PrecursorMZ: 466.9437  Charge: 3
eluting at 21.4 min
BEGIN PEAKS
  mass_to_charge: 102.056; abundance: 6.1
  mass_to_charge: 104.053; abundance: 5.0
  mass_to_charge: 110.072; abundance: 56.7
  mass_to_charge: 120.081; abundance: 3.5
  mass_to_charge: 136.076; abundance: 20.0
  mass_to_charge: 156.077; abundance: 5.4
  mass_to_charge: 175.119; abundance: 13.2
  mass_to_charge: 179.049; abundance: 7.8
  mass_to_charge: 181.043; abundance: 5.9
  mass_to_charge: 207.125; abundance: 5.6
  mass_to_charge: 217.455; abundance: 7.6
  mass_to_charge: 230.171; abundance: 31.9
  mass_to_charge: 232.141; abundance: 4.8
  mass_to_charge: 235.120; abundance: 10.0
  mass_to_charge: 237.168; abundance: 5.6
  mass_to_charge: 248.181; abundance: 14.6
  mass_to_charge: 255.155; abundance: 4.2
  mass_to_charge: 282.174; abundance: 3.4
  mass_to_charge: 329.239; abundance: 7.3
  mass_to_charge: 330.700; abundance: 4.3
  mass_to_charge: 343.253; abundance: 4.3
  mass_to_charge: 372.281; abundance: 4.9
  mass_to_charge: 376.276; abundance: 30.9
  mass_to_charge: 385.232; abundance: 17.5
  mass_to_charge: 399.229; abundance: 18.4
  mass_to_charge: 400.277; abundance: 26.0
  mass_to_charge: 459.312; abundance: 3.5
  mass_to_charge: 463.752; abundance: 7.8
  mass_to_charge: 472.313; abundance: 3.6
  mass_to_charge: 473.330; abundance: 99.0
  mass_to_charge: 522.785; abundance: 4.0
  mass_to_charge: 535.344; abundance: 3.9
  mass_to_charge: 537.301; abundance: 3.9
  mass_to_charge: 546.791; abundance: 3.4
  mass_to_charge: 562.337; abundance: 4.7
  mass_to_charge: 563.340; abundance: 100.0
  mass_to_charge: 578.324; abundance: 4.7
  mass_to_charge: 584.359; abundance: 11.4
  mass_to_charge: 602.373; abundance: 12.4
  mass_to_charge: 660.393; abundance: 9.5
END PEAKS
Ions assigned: 376.276 -> y1 +K[TMT6plex]; 473.330 -> y2 +P; 237.168 -> y2 2+; 602.373 -> y3 +E; 400.277 -> b2 +[TMT6plex]-GI; 563.340 -> b3 +Y; 660.393 -> b4 +P; 399.229 -> b5 2+ +H; 463.752 -> b6 2+ +E; 584.359 -> y3-H2O; 372.281 -> a2; 535.344 -> a3; 207.125 -> int. PH-CO; 235.120 -> int. PH; 102.056 -> immonium E; 110.072 -> immonium H; 136.076 -> immonium Y; 230.171 -> tag ion
Putative peptide: [TMT6plex]-GIYPHEPK[TMT6plex], very high
Modified residues: a TMT 6/10/11-plex tag on the N-terminus and a TMT 6/10/11-plex tag on K8
Monoisotopic mass: 1397.8073 Da
Mass error: +1.4 ppm
Explained intensity: 77%
Backbone bonds with an ion: 6 of 7
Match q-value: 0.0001
Species: Rattus norvegicus
Neutral mass: 1397.809 Da
Stretches of unproven order: G1-I2

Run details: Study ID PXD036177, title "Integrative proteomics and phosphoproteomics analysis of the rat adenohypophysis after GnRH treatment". The biological source of the sample is Rattus norvegicus. Recorded for this sample: material: adenohypophysis; multiplexed conditions: negative control and GnRH (gonadorelin) treated. The protease used was trypsin. The instrument was Q Exactive HF, and the fragmentation method was HCD.